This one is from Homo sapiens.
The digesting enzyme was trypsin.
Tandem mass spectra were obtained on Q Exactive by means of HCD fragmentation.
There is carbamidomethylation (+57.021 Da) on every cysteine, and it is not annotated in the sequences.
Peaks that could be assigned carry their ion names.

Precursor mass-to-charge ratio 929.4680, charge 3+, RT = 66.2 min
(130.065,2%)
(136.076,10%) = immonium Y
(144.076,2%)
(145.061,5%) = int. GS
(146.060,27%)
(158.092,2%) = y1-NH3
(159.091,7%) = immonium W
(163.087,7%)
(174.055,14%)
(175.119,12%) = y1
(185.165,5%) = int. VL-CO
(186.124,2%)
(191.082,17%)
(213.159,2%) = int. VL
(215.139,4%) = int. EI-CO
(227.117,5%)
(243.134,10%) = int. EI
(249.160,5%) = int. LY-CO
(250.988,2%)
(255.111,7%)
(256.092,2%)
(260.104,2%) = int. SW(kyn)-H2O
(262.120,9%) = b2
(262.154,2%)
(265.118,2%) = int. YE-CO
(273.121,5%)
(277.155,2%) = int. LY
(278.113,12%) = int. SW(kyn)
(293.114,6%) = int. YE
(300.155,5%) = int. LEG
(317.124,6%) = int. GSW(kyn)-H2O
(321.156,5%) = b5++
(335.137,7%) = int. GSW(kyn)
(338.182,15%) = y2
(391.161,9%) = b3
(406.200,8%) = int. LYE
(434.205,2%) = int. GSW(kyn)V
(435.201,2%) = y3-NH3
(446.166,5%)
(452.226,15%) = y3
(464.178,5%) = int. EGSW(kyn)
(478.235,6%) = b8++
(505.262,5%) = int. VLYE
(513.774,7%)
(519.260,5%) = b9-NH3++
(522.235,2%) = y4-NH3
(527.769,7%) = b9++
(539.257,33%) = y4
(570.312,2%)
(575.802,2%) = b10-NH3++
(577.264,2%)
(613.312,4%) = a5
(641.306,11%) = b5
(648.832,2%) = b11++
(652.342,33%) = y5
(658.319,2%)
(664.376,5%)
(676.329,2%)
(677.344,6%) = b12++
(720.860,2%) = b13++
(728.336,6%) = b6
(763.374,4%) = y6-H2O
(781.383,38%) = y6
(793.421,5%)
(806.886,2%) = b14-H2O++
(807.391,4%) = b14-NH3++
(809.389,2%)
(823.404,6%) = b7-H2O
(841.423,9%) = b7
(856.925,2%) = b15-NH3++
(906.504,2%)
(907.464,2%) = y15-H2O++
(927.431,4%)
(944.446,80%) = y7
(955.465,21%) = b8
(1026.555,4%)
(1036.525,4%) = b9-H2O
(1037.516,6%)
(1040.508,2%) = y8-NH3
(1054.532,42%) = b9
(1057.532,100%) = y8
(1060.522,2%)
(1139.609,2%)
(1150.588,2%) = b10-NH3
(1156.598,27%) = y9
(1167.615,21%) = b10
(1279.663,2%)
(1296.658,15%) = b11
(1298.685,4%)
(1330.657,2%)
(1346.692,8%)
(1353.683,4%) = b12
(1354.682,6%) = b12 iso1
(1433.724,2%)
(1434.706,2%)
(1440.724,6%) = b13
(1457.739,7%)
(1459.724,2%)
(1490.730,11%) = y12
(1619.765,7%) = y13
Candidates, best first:
1. FNEIHSLNVLEGSW(kyn)VLYELSNYR | probable
Modified residues: oxidation to kynurenine on W14
Protein match: Gamma-crystallin D (CRYGD, P07320)
Residues the ladder does not order: F1-N2, I4-H5